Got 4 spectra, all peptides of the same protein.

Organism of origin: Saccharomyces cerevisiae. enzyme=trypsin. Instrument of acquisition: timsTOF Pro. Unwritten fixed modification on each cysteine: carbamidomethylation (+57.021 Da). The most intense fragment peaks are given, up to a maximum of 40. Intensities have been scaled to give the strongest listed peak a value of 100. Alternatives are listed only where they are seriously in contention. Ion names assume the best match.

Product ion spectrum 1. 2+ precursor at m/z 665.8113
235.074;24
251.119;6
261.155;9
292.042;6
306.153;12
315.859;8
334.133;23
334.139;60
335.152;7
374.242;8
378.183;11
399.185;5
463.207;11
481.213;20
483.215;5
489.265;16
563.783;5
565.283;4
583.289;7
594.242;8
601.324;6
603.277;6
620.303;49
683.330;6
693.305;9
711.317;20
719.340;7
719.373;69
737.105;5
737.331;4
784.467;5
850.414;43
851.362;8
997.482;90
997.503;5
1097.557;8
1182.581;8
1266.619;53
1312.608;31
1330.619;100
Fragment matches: b(2) = 235.074 | y(2) = 261.155 | b(3) = 334.139 | y(3) = 374.242 | internal-VFM = 378.183 | b(4) = 481.213 | y(4) = 489.265 | y(10)-H2O++ = 583.289 | b(5)-H2O = 594.242 | y(5)-NH3 = 603.277 | y(5) = 620.303 | b(6)-H2O = 693.305 | b(6) = 711.317 | y(6) = 719.373 | y(7) = 850.414 | y(8) = 997.482 | p = 1330.619
Leading candidate: M(+15.99)SVFMVMDLNK (near certain, 99%)

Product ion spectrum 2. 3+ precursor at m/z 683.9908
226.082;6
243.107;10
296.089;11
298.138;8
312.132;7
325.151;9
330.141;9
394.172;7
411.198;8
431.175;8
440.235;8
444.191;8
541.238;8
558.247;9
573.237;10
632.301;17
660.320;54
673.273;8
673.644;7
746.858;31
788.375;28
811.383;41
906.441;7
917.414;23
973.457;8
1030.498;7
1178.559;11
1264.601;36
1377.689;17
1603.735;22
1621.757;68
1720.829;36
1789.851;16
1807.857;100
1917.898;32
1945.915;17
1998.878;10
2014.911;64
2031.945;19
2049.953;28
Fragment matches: b(2)-NH3 = 226.082 | b(2) = 243.107 | b(3)-H2O = 312.132 | b(3) = 330.141 | b(4)-H2O = 411.198 | internal-SVED = 431.175 | y(3) = 440.235 | b(5) = 558.247 | y(5) = 660.320 | b(6) = 673.273 | y(12)++ = 746.858 | y(6) = 788.375 | y(13)++ = 811.383 | y(7) = 917.414 | y(8) = 1030.498 | y(10) = 1264.601 | y(11) = 1377.689 | y(13)-H2O = 1603.735 | y(13) = 1621.757 | y(14) = 1720.829 | y(15)-H2O = 1789.851 | y(15) = 1807.857 | y(16)-H2O = 1917.898 | p = 2049.953
Leading candidate: NQSVEDLSFLEQGYQHR (near certain, 99%)

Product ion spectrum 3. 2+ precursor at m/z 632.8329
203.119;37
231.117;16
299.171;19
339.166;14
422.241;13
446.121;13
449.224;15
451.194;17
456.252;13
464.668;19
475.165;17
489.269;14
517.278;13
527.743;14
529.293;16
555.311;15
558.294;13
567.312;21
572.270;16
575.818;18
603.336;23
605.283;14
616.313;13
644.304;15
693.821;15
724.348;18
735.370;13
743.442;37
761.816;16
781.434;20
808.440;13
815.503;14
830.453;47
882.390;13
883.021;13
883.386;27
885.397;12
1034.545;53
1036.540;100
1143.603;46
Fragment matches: a(2) = 203.119 | b(2) = 231.117 | y(8)++ = 489.269 | y(10)++ = 567.312 | y(5) = 603.336 | y(7) = 830.453 | y(9) = 1034.545
Leading candidate: MVGFLNEVVEK (near certain, 99%)

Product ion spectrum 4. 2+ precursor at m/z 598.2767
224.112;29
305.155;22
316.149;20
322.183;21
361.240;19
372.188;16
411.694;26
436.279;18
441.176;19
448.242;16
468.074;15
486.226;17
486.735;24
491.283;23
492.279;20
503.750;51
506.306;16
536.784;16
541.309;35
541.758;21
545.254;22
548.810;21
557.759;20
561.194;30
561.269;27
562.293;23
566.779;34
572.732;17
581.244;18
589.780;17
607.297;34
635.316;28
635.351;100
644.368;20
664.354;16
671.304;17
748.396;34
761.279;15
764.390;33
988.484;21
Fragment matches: y(2)-NH3 = 305.155 | y(2) = 322.183 | y(8)++ = 503.750 | y(4) = 506.306 | b(4) = 561.194 | y(5) = 635.351 | b(6) = 761.279 | y(6) = 764.390 | y(8)-H2O = 988.484
Leading candidate: (+42.01)-M(+15.99)NQEEAIFR (near certain, 99%)

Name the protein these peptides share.
V-type proton ATPase subunit a, Golgi isoform (STV1, P37296).

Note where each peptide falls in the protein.
MNQEEAIFR (1-9), MSVFMVMDLNK (35-45), MVGFLNEVVEK (67-77), NQSVEDLSFLEQGYQHR (221-237).

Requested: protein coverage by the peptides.
5% coverage, from 48 of 890 residues.